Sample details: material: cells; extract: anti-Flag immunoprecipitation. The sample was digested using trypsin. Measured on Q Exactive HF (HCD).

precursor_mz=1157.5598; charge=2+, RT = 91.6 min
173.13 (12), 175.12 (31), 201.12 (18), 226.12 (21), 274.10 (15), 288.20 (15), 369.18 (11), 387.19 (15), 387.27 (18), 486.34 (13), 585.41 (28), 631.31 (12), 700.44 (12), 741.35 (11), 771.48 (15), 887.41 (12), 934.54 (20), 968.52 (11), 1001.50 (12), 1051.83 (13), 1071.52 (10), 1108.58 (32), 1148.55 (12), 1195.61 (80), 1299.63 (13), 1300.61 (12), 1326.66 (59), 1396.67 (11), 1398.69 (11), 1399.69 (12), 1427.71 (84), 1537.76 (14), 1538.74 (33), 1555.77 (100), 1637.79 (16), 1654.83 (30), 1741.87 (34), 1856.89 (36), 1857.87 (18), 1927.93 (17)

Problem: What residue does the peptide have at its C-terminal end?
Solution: Arginine, R.

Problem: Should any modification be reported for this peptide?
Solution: Yes, report propionamide on C13.

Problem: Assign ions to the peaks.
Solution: {"y1 +R": 175.12, "y2 +L": 288.20, "y3 +V": 387.27, "y4 +V": 486.34, "y5 +V": 585.41, "y6 +D": 700.44, "y8 +YA": 934.54, "y9 +C(pam)": 1108.58, "y10 +S": 1195.61, "y11 +M": 1326.66, "y12 +T": 1427.71, "y13 +Q": 1555.77, "y14 +V": 1654.83, "y15 +S": 1741.87, "y16 +D": 1856.89, "y17 +A": 1927.93, "b3 +GES": 274.10, "b4 +L": 387.19, "b9": 887.41, "y13-H2O": 1537.76, "y13-NH3": 1538.74, "b4-H2O": 369.18, "b8-H2O": 741.35, "p-H2O²⁺": 1148.55, "SL-CO internal": 173.13, "SL internal": 201.12}

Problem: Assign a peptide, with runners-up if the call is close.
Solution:
#1 GESLADSVQTMSC(pam)YADVVVLR (prob. 90%)

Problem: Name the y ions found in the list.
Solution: y1, y2, y3, y4, y5, y6, y8, y9, y10, y11, y12, y13, y14, y15, y16 and y17.